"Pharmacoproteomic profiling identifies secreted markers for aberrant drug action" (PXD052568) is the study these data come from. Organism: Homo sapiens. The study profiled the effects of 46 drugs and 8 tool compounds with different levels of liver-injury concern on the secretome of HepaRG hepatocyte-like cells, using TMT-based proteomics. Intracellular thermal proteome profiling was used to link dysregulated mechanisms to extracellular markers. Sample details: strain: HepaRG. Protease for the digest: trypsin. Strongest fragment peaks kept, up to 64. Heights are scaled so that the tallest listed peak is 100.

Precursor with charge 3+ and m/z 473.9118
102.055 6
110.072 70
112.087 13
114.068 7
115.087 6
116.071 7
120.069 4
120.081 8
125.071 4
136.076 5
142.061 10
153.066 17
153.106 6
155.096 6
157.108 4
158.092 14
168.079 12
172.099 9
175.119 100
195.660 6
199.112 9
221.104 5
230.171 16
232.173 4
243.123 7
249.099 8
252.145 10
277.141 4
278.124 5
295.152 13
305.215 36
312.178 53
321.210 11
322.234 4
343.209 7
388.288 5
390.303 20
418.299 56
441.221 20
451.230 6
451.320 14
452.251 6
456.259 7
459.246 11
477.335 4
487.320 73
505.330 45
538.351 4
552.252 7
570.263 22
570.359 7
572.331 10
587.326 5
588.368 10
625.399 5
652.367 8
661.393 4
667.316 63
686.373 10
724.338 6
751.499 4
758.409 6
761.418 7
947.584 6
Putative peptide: [TMTpro]-LSM[Oxidation]TPEEHR
Match confidence: 99%
Theoretical neutral mass: 1418.7149 Da | Precursor error: -0.9 ppm | Share of listed intensity explained: 66% | Backbone bonds with an ion: 8 of 8 | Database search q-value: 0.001 | Source protein: TBC1 domain family member 16 (TBC1D16, Q8TBP0) | Position in protein: 470-478 | Protein's organism: Homo sapiens | Observed mass: 1418.714 Da
Fragment matches:
102.055 6 Imm-E
110.072 70 Imm-H
112.087 13 Imm-R-NH3
114.068 7 unknown
115.087 6 unknown
116.071 7 unknown
120.069 4 unknown
120.081 8 unknown
125.071 4 unknown
136.076 5 unknown
142.061 10 unknown
153.066 17 unknown
153.106 6 unknown
155.096 6 unknown
157.108 4 y1-H2O
158.092 14 y1-NH3
168.079 12 unknown
172.099 9 unknown
175.119 100 y1
195.660 6 unknown
199.112 9 unknown
221.104 5 unknown
230.171 16 unknown
232.173 4 unknown
243.123 7 unknown
249.099 8 unknown
252.145 10 unknown
277.141 4 unknown
278.124 5 unknown
295.152 13 y2-NH3
305.215 36 whole tag
312.178 53 y2
321.210 11 unknown
322.234 4 unknown
343.209 7 unknown
388.288 5 unknown
390.303 20 a1
418.299 56 b1
441.221 20 y3
451.230 6 unknown
451.320 14 unknown
452.251 6 unknown
456.259 7 unknown
459.246 11 unknown
477.335 4 a2
487.320 73 b2-H2O
505.330 45 b2
538.351 4 unknown
552.252 7 y4-H2O
570.263 22 y4
570.359 7 unknown
572.331 10 unknown
587.326 5 unknown
588.368 10 b3-CH4SO
625.399 5 unknown
652.367 8 b3
661.393 4 unknown
667.316 63 y5
686.373 10 unknown
724.338 6 unknown
751.499 4 unknown
758.409 6 unknown
761.418 7 unknown
947.584 6 unknown